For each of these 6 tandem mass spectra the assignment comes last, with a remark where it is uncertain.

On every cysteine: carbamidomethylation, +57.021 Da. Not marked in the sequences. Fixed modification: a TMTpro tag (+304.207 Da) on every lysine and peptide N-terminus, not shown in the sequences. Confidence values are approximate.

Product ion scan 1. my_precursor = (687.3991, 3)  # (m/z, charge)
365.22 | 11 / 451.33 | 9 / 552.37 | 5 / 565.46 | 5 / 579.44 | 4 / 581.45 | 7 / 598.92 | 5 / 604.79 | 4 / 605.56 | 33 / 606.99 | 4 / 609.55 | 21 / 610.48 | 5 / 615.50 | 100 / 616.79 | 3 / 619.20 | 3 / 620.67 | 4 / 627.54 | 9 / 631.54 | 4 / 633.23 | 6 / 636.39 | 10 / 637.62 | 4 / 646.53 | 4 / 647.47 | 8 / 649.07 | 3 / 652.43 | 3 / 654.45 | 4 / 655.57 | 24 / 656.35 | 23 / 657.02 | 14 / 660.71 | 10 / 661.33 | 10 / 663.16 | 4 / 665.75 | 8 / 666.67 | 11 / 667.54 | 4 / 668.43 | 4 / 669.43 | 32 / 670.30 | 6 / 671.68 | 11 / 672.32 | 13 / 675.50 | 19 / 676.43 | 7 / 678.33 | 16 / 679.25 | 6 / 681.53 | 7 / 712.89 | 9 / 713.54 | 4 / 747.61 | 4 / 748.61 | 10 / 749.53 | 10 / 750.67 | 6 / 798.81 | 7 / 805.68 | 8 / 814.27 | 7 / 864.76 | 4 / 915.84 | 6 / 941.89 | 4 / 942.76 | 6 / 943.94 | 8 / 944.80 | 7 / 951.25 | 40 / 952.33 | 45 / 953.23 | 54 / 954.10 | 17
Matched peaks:
y1+: 451.33
y2+: 565.46
y3+: 678.33
y4+: 749.53
y6++: 649.07
y7++: 712.89
b3+: 636.39
b5++: 598.92
b8++: 748.61
y3+ 13C: 679.25
y4+ 13C: 750.67
Suggested sequence: ESDQKDALNK (prob. 0.90)

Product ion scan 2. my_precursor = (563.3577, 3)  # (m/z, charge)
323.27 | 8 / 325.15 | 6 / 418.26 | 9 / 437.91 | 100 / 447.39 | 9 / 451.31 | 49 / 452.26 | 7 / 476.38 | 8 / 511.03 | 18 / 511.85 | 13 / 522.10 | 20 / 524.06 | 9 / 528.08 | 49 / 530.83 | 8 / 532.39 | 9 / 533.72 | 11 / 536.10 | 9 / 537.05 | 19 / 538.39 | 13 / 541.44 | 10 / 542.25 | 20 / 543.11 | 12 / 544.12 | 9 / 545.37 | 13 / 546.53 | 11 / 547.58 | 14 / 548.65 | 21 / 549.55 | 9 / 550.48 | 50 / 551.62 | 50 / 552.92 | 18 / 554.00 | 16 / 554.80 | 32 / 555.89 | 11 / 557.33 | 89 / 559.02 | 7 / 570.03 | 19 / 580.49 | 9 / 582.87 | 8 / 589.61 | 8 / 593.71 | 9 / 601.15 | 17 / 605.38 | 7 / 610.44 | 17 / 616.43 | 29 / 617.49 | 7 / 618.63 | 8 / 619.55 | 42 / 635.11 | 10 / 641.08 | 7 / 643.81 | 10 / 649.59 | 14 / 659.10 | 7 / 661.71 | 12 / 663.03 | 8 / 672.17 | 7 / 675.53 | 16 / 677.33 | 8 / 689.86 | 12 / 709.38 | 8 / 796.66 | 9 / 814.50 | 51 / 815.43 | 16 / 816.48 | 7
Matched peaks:
y1+: 451.31
y2+: 550.48
y3+: 649.59
y5++: 437.91
y7++: 537.05
b1+: 418.26
b3+: 616.43
b5+: 814.50
b8++: 570.03
b9++: 619.55
y2-H2O+: 532.39
parent-H2O+++: 557.33
y1+ 13C: 452.26
b3+ 13C: 617.49
b5+ 13C: 815.43
Suggested sequence: LPTPTPQVVK (prob. 0.80)

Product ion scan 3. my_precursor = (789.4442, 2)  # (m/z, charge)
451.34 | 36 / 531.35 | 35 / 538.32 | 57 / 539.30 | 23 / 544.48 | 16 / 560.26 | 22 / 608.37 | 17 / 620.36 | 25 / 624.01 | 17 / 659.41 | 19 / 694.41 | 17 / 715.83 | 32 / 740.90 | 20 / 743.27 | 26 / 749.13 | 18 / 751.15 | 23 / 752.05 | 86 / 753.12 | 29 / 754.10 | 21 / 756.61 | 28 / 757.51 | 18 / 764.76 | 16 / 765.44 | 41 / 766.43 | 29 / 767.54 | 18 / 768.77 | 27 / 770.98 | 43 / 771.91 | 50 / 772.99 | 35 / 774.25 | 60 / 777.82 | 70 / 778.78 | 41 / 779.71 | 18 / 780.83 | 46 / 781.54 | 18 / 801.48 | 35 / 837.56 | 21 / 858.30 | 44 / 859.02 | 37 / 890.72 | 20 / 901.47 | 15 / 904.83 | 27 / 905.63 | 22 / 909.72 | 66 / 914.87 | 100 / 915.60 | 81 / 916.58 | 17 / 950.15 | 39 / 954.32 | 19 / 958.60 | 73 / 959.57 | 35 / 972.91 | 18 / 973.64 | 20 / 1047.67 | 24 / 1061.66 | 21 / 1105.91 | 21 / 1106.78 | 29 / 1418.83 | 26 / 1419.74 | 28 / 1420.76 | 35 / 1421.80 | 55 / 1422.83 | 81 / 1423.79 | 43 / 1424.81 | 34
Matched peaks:
y5+: 531.35
y8+: 901.47
y8++: 451.34
y9+: 958.60
y10++: 544.48
b3+: 620.36
b7+: 1047.67
b4-H2O+: 659.41
parent-H2O++: 780.83
y9+ 13C: 959.57
Suggested sequence: SVEGLQEGSVLR (prob. 0.25)

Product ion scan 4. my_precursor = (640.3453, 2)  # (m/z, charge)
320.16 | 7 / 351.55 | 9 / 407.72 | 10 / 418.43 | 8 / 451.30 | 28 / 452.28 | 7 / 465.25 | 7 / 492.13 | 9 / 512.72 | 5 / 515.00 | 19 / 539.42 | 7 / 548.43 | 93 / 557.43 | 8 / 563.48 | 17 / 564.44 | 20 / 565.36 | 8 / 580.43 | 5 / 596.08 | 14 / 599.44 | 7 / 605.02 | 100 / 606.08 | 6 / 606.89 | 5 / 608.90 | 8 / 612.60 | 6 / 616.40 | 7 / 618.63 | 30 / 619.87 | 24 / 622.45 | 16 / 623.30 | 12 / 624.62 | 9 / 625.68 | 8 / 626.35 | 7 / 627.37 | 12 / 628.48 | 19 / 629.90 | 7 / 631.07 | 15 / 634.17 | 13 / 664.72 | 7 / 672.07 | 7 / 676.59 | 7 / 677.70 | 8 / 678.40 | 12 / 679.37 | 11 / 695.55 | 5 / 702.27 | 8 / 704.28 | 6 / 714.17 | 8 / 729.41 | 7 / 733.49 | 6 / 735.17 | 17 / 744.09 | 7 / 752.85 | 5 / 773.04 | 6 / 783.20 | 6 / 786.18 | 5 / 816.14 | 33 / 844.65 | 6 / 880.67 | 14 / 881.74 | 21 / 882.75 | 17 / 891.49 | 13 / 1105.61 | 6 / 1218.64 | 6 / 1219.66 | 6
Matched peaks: no assignments
Suggested sequence: unassigned

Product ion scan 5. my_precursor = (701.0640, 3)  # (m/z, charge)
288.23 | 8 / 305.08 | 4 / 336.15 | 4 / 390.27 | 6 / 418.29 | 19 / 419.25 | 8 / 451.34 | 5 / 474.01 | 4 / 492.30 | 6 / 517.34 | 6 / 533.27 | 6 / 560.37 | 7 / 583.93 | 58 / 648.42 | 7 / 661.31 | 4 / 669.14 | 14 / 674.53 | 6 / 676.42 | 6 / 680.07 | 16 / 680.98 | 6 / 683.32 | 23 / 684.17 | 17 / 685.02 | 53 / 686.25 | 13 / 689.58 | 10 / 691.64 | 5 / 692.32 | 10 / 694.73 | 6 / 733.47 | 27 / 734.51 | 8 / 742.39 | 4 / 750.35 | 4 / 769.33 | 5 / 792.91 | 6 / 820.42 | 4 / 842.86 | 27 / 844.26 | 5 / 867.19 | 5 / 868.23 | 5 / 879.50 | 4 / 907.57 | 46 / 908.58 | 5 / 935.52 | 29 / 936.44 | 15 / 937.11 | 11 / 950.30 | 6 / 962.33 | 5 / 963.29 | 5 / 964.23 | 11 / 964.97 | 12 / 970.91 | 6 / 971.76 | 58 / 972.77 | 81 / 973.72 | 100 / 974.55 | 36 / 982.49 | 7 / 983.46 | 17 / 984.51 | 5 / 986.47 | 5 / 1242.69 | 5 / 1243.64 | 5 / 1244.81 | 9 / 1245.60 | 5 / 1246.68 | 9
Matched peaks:
y2+: 288.23
y7++: 583.93
y9++: 685.02
y10++: 742.39
y11++: 792.91
b1+: 418.29
b2+: 517.34
b4+: 733.47
b5+: 820.42
b6+: 935.52
b11++: 907.57
b12++: 964.23
a1+: 390.27
b10++ or y12++: 842.86
b4+ 13C: 734.51
b6+ 13C: 936.44
Suggested sequence: IVTDSDSKTEELR (prob. 0.90)

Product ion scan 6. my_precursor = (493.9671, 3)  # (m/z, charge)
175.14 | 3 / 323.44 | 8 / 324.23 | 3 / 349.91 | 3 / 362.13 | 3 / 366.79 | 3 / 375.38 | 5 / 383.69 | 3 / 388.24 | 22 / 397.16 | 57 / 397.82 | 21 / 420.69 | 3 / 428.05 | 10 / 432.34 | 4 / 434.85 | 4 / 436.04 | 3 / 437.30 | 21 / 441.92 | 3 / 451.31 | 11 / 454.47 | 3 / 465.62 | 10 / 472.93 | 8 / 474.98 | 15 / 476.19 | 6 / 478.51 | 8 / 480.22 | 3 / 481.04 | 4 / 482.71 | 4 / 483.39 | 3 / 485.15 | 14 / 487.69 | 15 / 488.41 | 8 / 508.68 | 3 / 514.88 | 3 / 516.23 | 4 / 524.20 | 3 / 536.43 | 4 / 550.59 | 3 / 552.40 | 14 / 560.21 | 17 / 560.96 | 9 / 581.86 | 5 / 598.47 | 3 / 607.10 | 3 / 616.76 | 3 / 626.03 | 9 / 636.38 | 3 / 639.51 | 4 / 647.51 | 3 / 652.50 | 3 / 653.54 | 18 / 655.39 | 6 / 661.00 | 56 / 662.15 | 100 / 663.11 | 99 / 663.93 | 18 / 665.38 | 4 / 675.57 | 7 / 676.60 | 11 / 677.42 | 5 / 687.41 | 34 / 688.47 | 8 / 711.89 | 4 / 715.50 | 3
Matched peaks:
y1+: 175.14
y3++: 397.16
b1+: 362.13
b4+: 687.41
b6++: 653.54
y6++ or b5++: 560.21
b4+ 13C: 688.47
Suggested sequence: GPLDKWR (prob. 0.50)

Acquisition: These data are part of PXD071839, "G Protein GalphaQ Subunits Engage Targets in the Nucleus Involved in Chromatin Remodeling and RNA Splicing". The analysed material came from Homo sapiens. Experimental condition: strain: HEK293A; material: cells; extract: streptavidin pulldown of biotinylated proteins; multiplexed conditions: Galphaq(Q209L)-TurboID, Galphaq(wild type)-TurboID, TurboID-CaaX control. The protease used was trypsin. Spectra were acquired by CID fragmentation; the instrument was Orbitrap Fusion. Expect fragment mass errors of up to 0.5 m/z.